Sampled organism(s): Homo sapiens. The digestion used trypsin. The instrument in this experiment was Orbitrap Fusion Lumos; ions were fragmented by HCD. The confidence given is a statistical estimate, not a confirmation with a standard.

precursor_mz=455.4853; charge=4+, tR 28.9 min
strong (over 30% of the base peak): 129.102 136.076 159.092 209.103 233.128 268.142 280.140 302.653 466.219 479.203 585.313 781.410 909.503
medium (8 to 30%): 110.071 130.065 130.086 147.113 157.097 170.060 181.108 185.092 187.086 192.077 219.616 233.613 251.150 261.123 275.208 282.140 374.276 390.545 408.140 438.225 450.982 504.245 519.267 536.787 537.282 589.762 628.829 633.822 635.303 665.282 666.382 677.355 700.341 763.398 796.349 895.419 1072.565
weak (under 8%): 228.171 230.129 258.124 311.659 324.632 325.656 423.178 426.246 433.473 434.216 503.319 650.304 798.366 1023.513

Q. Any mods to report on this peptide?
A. No, there is none to report.

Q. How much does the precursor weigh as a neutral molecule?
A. By the relation M = (m/z − 1.00728) × 4, M is 1817.912 Da.

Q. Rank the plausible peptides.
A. AHAWPSPYKDYEVKK
Match confidence: 0.99
Other contenders: none in contention

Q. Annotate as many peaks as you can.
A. y1+ at 147.113, y2+ at 275.208, y3+ at 374.276, y4+ at 503.319, y5+ at 666.382, y6+ at 781.410, y7+ at 909.503, y8+ at 1072.565, y8++ at 536.787, y9++ at 585.313, y9+++ at 390.545, y10++ at 628.829, y11++ at 677.355, b2+ at 209.103, b3+ at 280.140, b4+ at 466.219, b4++ at 233.613, b5++ at 282.140, b6+ at 650.304, b6++ at 325.656, y1-H2O+ at 129.102, y1-NH3+ at 130.086, y6-H2O+ at 763.398, a2+ at 181.108, a4+ at 438.225, prec-H2O++++ at 450.982, int. PS-CO at 157.097, int. PS at 185.092, int. VK at 228.171, int. AW-CO at 230.129, int. PY-CO at 233.128, int. AW at 258.124, int. PY at 261.123, int. DYE at 408.140, int. PYKD at 504.245, int. PYKDYE at 796.349, H immonium at 110.071, Y immonium at 136.076, W immonium at 159.092

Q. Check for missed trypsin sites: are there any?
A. Missed sites: 2, after K9 and K14.

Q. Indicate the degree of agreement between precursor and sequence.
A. theoretical_mz=455.4848; error=+1.1 ppm.